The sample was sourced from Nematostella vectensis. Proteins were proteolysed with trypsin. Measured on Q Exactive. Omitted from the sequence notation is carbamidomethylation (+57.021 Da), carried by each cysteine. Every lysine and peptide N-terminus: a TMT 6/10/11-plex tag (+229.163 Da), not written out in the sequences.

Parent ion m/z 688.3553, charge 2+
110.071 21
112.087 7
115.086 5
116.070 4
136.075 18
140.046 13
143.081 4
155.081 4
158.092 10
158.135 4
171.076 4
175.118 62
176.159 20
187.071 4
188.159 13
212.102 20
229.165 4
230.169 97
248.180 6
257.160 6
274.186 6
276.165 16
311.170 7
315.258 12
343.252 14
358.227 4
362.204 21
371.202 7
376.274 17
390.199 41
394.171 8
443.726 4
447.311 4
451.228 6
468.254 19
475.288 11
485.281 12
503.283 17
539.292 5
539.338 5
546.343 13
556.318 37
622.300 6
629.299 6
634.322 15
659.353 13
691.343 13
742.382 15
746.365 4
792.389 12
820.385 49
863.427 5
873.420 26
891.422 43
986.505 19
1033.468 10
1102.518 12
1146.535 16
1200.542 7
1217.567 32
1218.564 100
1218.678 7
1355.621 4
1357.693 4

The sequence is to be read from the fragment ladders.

Since the precursor at m/z 688.3553 has charge 2+, its neutral mass is 1374.696 Da.

Start at 19.018 (water plus a proton) and follow the y series from the C-terminus:
y1 175.118: +156.100 = R
y2 274.186: +99.068 = V
y4 485.281: +211.095 = tentatively N + P, order unknown
y5 556.318: +71.037 = A
y(n) 742.382: +186.064 = tentatively W, or A + D, or E + G, order unknown
y(n) 873.420: +131.038 = M
y(n) 986.505: +113.085 = L/I
What remains between the final y ion and the whole peptide (MH+)? 389.20 = C(+57.02) with the terminal +229.16

b-ion ladder, read starting at the N-terminus, from a single proton (1.007):
b1 390.199: +389.192 = C(+57.02) with the terminal +229.16
b2 503.283: +113.084 = L/I
b3 634.322: +131.039 = M
b4 691.343: +57.021 = G
b5 820.385: +129.042 = E
b6 891.422: +71.037 = A
b8 1102.518: +211.096 = tentatively N + P, order unknown
Difference between MH+ less water and the last b ion: 255.17 = tentatively R + V, order unknown

These singly charged ions give only part of the sequence: CLMGEA<211.096>VR. Any L could be I.

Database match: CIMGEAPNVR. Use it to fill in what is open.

PN accounts for the 211.096 gap (calc. 211.096).
The peptide's calculated mass is 1374.695 Da.

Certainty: 0.99
Annotation: 175.118 is y1, 274.186 is y2, 485.281 is y4, 556.318 is y5, 742.382 is y7, 873.420 is y8, 986.505 is y9, 390.199 is b1, 503.283 is b2, 634.322 is b3, 691.343 is b4, 820.385 is b5, 891.422 is b6, 1102.518 is b8, 158.092 is y1-NH3, 257.160 is y2-NH3, 371.202 is y3-NH3, 468.254 is y4-NH3, 539.292 is y5-NH3, 362.204 is a1, 475.288 is a2, 792.389 is a5, 863.427 is a6, 187.071 is int(GE), 212.102 is int(PN), 311.170 is int(PNV), 112.087 is imm. R-NH3, 230.169 is whole tag